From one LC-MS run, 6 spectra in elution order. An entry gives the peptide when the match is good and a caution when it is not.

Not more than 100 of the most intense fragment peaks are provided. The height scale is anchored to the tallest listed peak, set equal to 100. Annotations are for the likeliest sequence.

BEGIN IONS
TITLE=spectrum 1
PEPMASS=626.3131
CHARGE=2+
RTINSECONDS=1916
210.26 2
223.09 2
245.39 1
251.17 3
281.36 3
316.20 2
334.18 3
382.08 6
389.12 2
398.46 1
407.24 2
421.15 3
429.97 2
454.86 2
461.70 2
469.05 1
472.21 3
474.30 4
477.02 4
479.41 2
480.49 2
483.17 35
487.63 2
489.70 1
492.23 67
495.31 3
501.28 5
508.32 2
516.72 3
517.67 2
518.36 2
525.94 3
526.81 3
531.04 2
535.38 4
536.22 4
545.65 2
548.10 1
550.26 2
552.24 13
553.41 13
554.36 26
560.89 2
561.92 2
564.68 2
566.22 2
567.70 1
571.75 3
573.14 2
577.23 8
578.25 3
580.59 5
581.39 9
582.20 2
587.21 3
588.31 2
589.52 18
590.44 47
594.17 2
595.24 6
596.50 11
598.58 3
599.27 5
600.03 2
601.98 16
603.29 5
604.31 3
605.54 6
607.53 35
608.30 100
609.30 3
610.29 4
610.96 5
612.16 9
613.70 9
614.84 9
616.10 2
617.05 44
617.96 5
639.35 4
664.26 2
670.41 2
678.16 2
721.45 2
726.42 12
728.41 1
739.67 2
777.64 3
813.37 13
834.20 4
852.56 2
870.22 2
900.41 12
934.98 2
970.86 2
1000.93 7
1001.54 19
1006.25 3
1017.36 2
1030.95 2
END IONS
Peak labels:
- y4+, 382.08
- y5+, 495.31
- y6+, 552.24
- y7+, 639.35
- y8+, 726.42
- y9+, 813.37
- y10+, 900.41
- y11+, 1001.54
- b2+, 251.17
- b9+, 870.22
- y11-H2O++, 492.23
- b3-H2O+, 334.18
- b4-H2O+, 421.15
- b6-H2O+, 595.24
- a2+, 223.09
- parent-H2O++, 617.05
Candidate peptides: {"YSTSSSSGLTAGK(+6)": "firm, 99%"}
Molecular formula: C45[13C]6H84N14O22
Matched intensity: 29%
Bonds covered: 8 of 12
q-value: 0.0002
Precursor neutral mass: 1250.612 Da

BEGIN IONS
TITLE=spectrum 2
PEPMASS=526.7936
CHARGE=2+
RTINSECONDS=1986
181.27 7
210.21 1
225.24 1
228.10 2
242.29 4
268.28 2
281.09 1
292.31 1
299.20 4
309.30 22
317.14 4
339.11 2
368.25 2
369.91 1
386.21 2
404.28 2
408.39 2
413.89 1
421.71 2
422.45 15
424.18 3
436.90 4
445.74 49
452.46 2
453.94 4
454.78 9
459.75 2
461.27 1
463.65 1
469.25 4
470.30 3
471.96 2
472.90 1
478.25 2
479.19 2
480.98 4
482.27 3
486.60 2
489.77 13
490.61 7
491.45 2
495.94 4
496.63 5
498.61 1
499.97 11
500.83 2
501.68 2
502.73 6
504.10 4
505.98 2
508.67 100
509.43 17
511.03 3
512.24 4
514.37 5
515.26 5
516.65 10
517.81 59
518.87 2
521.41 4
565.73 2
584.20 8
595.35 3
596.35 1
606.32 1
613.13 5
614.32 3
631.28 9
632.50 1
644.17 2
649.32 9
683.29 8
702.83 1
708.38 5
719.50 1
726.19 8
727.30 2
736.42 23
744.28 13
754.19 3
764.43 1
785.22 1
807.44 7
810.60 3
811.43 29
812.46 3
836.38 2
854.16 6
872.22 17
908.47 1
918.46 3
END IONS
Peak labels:
- y1+, 181.27
- y2+, 309.30
- y3+, 422.45
- y4+, 521.41
- y5+, 649.32
- y6+, 736.42
- y7+, 807.44
- y8++, 454.78
- b4+, 317.14
- b7+, 631.28
- b8+, 744.28
- b9+, 872.22
- y8-H2O++, 445.74
- b3-H2O+, 228.10
- b4-H2O+, 299.20
- b5-H2O+, 386.21
- b8-H2O+, 726.19
- parent-H2O++, 517.81
Candidate peptides: {"GSTASQVLQR(+6)": "firm, 99%"}
Molecular formula: C36[13C]6H75N15O16
Matched intensity: 42%
Bonds covered: 8 of 9
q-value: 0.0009
Precursor neutral mass: 1051.573 Da

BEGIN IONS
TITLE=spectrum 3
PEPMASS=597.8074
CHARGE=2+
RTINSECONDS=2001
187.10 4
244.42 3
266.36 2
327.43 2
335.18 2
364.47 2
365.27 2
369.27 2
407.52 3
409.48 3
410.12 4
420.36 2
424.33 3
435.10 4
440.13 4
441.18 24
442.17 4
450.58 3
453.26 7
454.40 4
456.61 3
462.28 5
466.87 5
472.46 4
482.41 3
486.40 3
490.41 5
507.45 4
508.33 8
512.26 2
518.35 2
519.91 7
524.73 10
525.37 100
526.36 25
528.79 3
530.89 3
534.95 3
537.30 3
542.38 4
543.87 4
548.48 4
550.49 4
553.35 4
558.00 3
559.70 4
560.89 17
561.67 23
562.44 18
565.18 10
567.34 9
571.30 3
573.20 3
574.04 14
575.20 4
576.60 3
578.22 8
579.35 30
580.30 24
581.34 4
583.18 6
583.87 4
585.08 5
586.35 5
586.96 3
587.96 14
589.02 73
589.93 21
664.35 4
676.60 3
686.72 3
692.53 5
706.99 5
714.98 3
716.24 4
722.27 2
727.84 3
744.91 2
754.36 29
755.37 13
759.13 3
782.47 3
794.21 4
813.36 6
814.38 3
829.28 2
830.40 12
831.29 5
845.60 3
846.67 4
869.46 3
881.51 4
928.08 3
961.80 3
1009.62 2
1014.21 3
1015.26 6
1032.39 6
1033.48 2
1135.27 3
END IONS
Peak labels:
- y3+, 365.27
- y6+, 754.36
- y7+, 869.46
- y8+, 1032.39
- b3+, 441.18
- b5+, 716.24
- b6+, 830.40
- b4-NH3+, 571.30
- b6-NH3+, 813.36
- parent-H2O++, 589.02
- b3+ isotope, 442.17
- y6+ isotope, 755.37
- b6-NH3+ isotope, 814.38
- b6+ isotope, 831.29
- y8+ isotope, 1033.48
Candidate peptides: {"R(+6)YDFQNPSR(+6)": "firm, 99%"}
Molecular formula: C39[13C]12H75N17O16
Matched intensity: 25%
Bonds covered: 5 of 8
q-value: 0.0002
Precursor neutral mass: 1193.600 Da

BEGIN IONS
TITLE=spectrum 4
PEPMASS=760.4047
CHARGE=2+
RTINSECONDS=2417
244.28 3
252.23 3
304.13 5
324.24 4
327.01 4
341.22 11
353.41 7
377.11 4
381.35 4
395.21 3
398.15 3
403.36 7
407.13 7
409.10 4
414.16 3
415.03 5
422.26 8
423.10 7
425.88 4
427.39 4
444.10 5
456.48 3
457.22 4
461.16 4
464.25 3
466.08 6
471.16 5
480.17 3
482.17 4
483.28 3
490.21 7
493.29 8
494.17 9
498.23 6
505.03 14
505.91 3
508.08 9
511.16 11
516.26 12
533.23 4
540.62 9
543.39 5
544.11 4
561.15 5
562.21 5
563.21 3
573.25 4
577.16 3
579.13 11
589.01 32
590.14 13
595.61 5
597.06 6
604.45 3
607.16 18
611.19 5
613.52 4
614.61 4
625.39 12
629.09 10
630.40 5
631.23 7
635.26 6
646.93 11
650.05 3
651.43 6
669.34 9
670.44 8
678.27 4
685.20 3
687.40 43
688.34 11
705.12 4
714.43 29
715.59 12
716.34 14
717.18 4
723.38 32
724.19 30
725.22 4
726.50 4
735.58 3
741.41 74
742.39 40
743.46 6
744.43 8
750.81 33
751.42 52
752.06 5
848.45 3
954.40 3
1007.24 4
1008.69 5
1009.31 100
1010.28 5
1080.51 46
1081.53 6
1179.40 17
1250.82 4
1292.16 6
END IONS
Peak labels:
- y8+, 741.41
- y11+, 1009.31
- y11++, 505.03
- y12+, 1080.51
- y12++, 540.62
- y13+, 1179.40
- y14++, 646.93
- b3+, 341.22
- b5+, 511.16
- y15-H2O++, 687.40
- b3-NH3+, 324.24
- b4-H2O+, 422.26
- b5-H2O+, 493.29
- b5-NH3+ or y5-H2O+, 494.17
- parent-H2O++, 751.42
- y8+ isotope, 742.39
- y11+ isotope, 1010.28
- y12+ isotope, 1081.53
Candidate peptides: {"QVLVAPGNAGTAC(cam)AGK(+6)": "firm, 99%"}
Molecular formula: C57[13C]6H108N20O21S
Matched intensity: 44%
Bonds covered: 5 of 15
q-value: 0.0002
Precursor neutral mass: 1518.795 Da

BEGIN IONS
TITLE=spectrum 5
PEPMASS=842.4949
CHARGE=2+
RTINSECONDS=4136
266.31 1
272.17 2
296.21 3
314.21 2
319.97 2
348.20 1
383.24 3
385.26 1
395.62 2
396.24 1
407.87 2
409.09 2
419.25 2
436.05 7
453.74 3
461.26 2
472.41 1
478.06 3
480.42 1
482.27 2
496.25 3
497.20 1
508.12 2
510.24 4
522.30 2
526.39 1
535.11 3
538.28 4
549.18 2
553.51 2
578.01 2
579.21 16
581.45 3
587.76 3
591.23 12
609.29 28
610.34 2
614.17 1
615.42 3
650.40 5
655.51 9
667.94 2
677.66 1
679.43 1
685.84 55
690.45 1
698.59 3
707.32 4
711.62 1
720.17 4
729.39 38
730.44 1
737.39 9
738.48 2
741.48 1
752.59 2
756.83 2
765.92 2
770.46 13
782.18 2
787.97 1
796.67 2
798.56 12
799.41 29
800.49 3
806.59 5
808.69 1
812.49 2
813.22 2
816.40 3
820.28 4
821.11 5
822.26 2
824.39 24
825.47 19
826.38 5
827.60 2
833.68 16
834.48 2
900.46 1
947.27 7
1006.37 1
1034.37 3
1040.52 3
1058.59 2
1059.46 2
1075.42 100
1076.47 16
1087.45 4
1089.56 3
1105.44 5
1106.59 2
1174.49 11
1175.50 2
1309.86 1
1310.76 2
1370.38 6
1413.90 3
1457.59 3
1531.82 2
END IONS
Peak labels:
- y5+, 579.21
- y6+, 650.40
- y7+, 737.39
- y10+, 1075.42
- y10++, 538.28
- y11+, 1174.49
- y11++, 587.76
- y13++, 685.84
- y14+, 1457.59
- y14++, 729.39
- b5+, 510.24
- b6+, 609.29
- b9+, 947.27
- b10+, 1034.37
- b11+, 1105.44
- b3-H2O+, 296.21
- b6-H2O+, 591.23
- b8-H2O+, 816.40
- b11-H2O+, 1087.45
- a4+, 383.24
- a6+, 581.45
- parent-H2O++, 833.68
- b6+ isotope, 610.34
- y7+ isotope, 738.48
- y10+ isotope, 1076.47
- b11+ isotope, 1106.59
- y11+ isotope, 1175.50
Candidate peptides: {"LLSPVVPQISAPQSNK(+6)": "firm, 99%"}
Molecular formula: C69[13C]6H128N20O23
Matched intensity: 58%
Bonds covered: 7 of 15
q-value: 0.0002
Precursor neutral mass: 1682.975 Da

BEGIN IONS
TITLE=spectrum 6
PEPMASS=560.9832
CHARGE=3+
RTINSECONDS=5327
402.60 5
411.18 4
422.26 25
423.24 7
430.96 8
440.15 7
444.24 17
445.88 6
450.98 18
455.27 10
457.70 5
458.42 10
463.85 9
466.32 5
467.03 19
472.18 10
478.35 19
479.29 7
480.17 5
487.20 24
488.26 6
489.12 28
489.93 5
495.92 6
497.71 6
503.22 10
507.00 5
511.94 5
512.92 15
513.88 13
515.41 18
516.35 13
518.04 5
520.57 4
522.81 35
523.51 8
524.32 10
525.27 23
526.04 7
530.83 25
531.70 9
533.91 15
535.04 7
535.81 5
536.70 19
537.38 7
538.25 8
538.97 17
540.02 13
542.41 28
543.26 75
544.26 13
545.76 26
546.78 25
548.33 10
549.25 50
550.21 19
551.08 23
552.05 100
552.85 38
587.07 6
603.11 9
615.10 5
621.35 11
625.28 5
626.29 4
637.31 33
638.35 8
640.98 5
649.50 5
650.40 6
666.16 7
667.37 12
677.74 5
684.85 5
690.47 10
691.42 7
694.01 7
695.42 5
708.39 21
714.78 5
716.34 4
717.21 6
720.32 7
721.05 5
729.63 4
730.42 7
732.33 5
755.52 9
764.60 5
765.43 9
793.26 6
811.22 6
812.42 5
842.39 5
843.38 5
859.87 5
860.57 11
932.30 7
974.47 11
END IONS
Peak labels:
- y4+, 422.26
- y6+, 637.31
- y7+, 708.39
- b7+, 716.34
- b9+, 860.57
- b9++, 430.96
- b10++, 487.20
- b11++, 522.81
- y4+ isotope, 423.24
- y6+ isotope, 638.35
Candidate peptides: {"TPIGSFLGSLASQPATK(+6)": "fair, 75%", "other": "speculative, 25%"}
Precursor neutral mass: 1679.928 Da

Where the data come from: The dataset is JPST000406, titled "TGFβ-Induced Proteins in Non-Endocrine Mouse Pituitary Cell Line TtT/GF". The sample is from Mus musculus. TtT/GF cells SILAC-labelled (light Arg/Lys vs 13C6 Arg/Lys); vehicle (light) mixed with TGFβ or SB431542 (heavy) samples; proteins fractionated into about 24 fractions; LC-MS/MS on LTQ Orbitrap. Sample details: strain: TtT/GF; material: cultured cells; silac mix: vehicle (light) and SB431542 TGFβ receptor I inhibitor (heavy); fraction: fraction 21. The protease used was trypsin. Measurements were performed with LTQ Orbitrap as the instrument. Fragment tolerance: 0.5 m/z.